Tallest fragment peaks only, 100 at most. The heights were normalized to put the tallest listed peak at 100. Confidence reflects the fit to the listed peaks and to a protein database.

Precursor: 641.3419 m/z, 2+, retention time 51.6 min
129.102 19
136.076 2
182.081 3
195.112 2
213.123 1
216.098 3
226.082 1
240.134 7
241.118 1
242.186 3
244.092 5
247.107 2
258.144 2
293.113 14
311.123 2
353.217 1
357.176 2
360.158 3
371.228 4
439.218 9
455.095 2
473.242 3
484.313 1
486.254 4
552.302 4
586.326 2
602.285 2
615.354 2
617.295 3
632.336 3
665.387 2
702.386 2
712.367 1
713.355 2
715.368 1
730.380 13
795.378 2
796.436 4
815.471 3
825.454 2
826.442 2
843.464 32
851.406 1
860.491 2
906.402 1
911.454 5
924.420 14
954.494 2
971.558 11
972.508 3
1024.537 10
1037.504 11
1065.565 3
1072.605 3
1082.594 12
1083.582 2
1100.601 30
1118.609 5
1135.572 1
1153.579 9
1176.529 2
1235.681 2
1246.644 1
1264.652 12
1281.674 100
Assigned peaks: y1 +Y at 182.081 | y2 +E at 311.123 | y3 +K at 439.218 | y4 +L at 552.302 | y5 +L at 665.387 | y7 +DM at 911.454 | y8 +I at 1024.537 | y9 +E at 1153.579 | b2 +KE at 258.144 | b3 +I at 371.228 | b4 +D at 486.254 | b5 +M at 617.295 | b6 +L at 730.380 | b7 +L at 843.464 | b8 +K at 971.558 | b9 +E at 1100.601 | y2-H2O at 293.113 | y9-H2O at 1135.572 | b2-H2O at 240.134 | b2-NH3 at 241.118 | b3-H2O at 353.217 | b6-H2O at 712.367 | b6-NH3 at 713.355 | b6-NH3²⁺ at 357.176 | b7-H2O at 825.454 | b7-NH3 at 826.442 | b9-H2O at 1082.594 | b9-NH3 at 1083.582 | a6 at 702.386 | a7 at 815.471 | a9 at 1072.605 | precursor-H2O²⁺ at 632.336 | precursor at 1281.674 | internal-LK at 242.186 | internal-IDM at 360.158 | internal-IDML at 473.242 | internal-LLKE at 484.313 | immonium Y at 136.076
Plausible peptides:
- KEIDMLLKEY, 99%
Mods: none | Chemical formula: C58H96N12O18S | Precursor mass error: +0.5 ppm | Intensity explained: 74% | Residues the ladder does not order: none

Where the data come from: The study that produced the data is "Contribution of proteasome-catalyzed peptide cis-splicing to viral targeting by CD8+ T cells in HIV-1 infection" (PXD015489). The biological material was derived from Homo sapiens. Recorded for this sample: strain: C8166; material: T cell line cells; treatment: uninfected; extract: HLA class I-bound peptides (W6/32 immunoprecipitation). Digestion enzyme: none used. Recorded on Orbitrap Fusion Lumos.